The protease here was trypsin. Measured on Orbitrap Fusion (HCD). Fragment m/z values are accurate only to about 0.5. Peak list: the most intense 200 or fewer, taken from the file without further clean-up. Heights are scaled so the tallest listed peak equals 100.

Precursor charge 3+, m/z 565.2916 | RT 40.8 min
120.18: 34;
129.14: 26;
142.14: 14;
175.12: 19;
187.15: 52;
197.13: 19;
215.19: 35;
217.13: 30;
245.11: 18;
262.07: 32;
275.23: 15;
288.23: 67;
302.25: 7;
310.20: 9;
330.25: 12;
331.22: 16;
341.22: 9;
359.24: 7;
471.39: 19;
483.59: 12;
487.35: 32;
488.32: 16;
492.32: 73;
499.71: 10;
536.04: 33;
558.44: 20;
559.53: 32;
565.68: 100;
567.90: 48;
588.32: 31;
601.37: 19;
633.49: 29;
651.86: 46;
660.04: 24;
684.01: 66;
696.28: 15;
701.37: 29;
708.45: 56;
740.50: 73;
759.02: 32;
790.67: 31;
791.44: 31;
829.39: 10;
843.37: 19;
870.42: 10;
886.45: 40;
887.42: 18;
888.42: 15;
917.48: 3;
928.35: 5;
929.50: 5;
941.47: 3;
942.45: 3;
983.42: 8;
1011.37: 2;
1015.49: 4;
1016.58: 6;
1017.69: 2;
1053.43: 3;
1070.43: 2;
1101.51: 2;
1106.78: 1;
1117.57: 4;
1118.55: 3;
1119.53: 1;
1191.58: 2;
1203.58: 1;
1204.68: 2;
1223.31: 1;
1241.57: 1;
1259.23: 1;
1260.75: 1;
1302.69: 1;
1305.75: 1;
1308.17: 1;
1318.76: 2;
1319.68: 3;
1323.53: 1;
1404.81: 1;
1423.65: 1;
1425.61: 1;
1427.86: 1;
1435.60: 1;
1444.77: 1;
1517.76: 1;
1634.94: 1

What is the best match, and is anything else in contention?
LTLTM(ox)PETMSIERR
How sure: very likely, 85%
Alternative assignments: LTLTMPETM(ox)SIERR - long shot, 10%
The site of the modification is ambiguous.

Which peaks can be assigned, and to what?
y1 175.12; a2 187.15; b2-H2O 197.13; b2 215.19; b3-H2O 310.20; y2 331.22; y8^3 341.22; b5-H2O 558.44; prec-H2O^3 559.53; y10^2 633.49; y11^2 684.01; y12^2 740.50; y13^2 790.67; b9-H2O 1016.58; b9-H2O M+1 1017.69; y9-NH3 1101.51

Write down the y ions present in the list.
y1, y2, y8, y10, y11, y12 and y13.

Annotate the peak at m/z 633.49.
m/z 633.49, ion y10^2, the last 10 residues (MPETMSIERR), charge 2+.